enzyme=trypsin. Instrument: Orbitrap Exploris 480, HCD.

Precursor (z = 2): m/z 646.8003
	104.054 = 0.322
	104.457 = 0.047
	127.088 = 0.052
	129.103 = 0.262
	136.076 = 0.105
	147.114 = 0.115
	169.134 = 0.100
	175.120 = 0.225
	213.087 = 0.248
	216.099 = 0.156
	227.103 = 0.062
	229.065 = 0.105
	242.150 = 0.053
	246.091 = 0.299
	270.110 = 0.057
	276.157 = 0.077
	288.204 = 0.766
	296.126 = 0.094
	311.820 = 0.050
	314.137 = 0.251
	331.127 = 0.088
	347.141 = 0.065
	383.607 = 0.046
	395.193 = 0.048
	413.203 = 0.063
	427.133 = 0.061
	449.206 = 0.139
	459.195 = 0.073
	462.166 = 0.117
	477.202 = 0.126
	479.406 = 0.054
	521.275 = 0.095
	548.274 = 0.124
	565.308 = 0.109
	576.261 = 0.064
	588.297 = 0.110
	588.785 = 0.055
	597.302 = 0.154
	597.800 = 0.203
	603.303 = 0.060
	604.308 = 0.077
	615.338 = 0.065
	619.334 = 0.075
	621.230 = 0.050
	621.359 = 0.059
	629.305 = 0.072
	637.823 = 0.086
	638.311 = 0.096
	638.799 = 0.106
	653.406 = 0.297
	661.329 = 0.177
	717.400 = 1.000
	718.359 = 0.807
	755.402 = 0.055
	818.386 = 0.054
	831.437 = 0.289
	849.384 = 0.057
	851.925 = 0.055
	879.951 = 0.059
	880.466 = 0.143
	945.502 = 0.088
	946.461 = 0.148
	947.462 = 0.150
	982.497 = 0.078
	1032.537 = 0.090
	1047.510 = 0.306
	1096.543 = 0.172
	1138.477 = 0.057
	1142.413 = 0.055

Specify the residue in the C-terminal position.
R, arginine.

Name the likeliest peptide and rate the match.
MNTDLGGSGGN(deam)LR, confident

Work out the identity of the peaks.
104.05 immonium M, 175.12 y1, 229.07 b2-NH3, 246.09 b2, 288.20 y2, 331.13 int. NTD, 347.14 b3, 462.17 b4, 604.31 y6, 661.33 y7, 831.44 y9, 946.46 y10, 947.46 y10 M+1, 1047.51 y11